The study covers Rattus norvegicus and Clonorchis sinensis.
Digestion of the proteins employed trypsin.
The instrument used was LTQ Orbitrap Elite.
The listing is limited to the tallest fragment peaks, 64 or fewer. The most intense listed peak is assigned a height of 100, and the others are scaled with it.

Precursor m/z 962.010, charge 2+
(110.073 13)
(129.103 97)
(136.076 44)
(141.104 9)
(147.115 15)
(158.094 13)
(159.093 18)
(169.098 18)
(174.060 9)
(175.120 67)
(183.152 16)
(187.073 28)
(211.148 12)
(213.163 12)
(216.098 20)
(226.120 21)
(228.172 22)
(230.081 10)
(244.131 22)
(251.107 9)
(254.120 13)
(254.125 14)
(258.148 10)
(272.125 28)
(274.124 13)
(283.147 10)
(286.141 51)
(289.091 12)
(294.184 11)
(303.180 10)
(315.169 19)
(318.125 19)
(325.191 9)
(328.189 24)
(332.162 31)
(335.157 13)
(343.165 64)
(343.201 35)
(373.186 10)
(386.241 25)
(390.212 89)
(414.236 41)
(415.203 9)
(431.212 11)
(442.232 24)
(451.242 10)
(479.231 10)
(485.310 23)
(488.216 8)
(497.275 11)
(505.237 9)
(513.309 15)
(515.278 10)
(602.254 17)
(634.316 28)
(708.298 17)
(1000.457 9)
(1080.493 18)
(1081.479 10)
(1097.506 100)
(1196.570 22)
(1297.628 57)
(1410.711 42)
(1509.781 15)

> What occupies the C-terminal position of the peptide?
That is arginine (R).

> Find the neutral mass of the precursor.
With 1.00728 as the proton mass, (m/z − 1.00728) × 2 = 1922.005 Da.

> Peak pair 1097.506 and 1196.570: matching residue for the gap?
Difference 99.064, in line with valine (V) (residue mass 99.068).

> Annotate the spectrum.
y1 175.120 | y2 303.180 | y3 390.212 | y4 505.237 | y8 1000.457 | y9 1097.506 | y10 1196.570 | y11 1297.628 | y12 1410.711 | y13 1509.781 | b2 228.172 | b3 343.201 | b4 414.236 | b5 513.309 | y1-NH3 158.094 | y3-NH3 373.186 | y4-NH3 488.216 | y5-NH3 602.254 | y9-NH3 1080.493 | b2-NH3 211.148 | b3-H2O 325.191 | a4 386.241 | a5 485.310 | int(PA-CO) 141.104 | int(PA) 169.098 | int(DA) 187.073 | int(VI) 213.163 | int(SQ) 216.098 | int(ND) 230.081 | int(KD) 244.131 | int(DAV) 286.141 | int(KDA) 315.169 | int(PAY) 332.162 | int(PAYF) 479.231 | Imm-Y 136.076

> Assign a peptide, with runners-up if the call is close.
{"VKDAVITVPAYFNDSQR": "99%"}

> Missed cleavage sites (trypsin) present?
The enzyme failed to cut after K2, giving a count of 1.